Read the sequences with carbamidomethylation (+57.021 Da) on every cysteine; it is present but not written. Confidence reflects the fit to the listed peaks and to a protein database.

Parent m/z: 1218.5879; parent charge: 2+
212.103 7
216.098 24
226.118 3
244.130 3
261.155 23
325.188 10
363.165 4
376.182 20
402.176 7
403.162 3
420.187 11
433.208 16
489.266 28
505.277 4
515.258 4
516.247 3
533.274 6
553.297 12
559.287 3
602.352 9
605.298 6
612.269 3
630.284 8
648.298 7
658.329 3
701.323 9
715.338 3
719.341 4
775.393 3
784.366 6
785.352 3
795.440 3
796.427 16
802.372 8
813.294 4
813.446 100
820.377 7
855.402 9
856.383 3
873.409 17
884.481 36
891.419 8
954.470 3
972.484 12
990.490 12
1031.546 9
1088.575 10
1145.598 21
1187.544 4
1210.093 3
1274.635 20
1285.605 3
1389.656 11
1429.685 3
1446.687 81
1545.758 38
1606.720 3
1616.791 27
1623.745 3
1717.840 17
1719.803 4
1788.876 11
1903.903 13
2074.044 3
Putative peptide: SQFGLDATAVGDEGGFAPNILDNK (high)
Modifications: none; Calculated monoisotopic mass: 2435.1605 Da; Intensity explained: 91%; Species: Nezara viridula; Order taken from the database: S1-Q2, P18-N19, N23-K24
What each peak is:
261.16 y2
376.18 y3
489.27 y4
602.35 y5
813.45 y7
884.48 y8
1031.55 y9
1088.58 y10
1145.60 y11
1274.64 y12
1389.66 y13
1446.69 y14
1545.76 y15
1616.79 y16
1717.84 y17
1788.88 y18
1903.90 y19
216.10 b2
363.17 b3
420.19 b4
533.27 b5
648.30 b6
719.34 b7
820.38 b8
891.42 b9
990.49 b10
1623.75 b17
244.13 y2-NH3
795.44 y7-H2O
796.43 y7-NH3
715.34 y14-NH3^2
402.18 b4-H2O
403.16 b4-NH3
515.26 b5-H2O
516.25 b5-NH3
630.28 b6-H2O
701.32 b7-H2O
802.37 b8-H2O
873.41 b9-H2O
972.48 b10-H2O
1606.72 b17-NH3
505.28 a5
212.10 int(PN)
325.19 int(PNI)
433.21 int(FGLD)
553.30 int(PNILD)

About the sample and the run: The origin of the sample is Nezara viridula. The sample: material: salivary glands; sex and stage: mature female; extract: soluble protein extract, trypsin digest. Proteins were proteolysed with trypsin. Which instrument? Q Exactive Plus.